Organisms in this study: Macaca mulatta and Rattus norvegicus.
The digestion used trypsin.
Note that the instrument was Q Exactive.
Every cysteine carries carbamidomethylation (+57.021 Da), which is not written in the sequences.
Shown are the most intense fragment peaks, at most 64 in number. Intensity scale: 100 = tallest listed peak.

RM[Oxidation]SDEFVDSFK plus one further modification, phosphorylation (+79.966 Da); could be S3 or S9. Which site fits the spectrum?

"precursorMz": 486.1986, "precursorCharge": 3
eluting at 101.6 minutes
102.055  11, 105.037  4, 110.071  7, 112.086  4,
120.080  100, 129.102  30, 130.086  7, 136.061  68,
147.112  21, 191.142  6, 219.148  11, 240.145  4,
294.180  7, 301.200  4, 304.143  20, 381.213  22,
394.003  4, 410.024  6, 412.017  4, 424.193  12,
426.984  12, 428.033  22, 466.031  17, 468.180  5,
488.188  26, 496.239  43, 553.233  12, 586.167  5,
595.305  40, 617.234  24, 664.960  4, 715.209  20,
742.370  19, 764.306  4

S3 is the modified position, so the peptide reads RM[Oxidation]S[Phospho]DEFVDSFK. Evidence: y3 at 381.213, y4 at 496.239 and y5 at 595.305. Fits S3. Does not fit S9.

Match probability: 99%
Annotation:
147.11 → y1
294.18 → y2
381.21 → y3
496.24 → y4
595.31 → y5
742.37 → y6
304.14 → b2
586.17 → b4
715.21 → b5
129.10 → y1-H2O
130.09 → y1-NH3
240.15 → b2-CH4SO
488.19 → b4-H3PO4
617.23 → b5-H3PO4
764.31 → b6-H3PO4
102.06 → immonium E
112.09 → immonium R-NH3
120.08 → immonium F